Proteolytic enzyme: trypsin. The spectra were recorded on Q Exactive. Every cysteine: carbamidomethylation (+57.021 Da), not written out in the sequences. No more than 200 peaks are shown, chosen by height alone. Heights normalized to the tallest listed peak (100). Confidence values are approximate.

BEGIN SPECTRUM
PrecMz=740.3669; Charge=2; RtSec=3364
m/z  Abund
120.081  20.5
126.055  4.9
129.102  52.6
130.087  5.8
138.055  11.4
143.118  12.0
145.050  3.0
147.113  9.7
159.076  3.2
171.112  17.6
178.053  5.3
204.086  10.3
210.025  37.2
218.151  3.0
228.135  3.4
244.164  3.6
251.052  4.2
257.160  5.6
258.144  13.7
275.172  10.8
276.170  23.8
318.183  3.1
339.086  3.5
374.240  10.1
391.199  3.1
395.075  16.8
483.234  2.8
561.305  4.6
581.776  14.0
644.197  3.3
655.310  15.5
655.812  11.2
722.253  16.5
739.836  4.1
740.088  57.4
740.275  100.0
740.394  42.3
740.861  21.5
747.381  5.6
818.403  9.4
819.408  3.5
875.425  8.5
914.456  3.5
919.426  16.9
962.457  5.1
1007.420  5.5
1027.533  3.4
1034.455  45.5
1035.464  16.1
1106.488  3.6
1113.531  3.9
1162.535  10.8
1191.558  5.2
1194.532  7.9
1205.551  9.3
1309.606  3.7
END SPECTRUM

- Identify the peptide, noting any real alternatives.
  AVFKN(+0.98)GDCNVVQK
How sure: confident
Alternatives: nothing close

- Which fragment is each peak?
  147.113: y1 +K
275.172: y2 +Q
374.240: y3 +V
747.381: y6 +CNV
919.426: y8 +GD
1034.455: y9 +N(+0.98)
1162.535: y10 +K
581.776: y10++
1309.606: y11 +F
655.310: y11++
171.112: b2 +AV
318.183: b3 +F
561.305: b5 +KN(+0.98)
1007.420: b9
1106.488: b10 +V
1205.551: b11 +V
129.102: y1-H2O
130.087: y1-NH3
257.160: y2-H2O
258.144: y2-NH3
143.118: a2
228.135: int VQ
276.170: int FK
391.199: int FKN(+0.98)
120.081: F immonium
655.812: y11++ iso1
1035.464: y9 iso1

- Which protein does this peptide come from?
  Inwardly rectifying potassium channel 2, isoform D (Irk2, A0A0B4LHI9), residues 99 to 111 (shared; other genes: 1).

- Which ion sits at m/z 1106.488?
  Assignment for m/z 1106.488: b10, i.e. the first 10 residues (AVFKNGDCNV), charge 1+.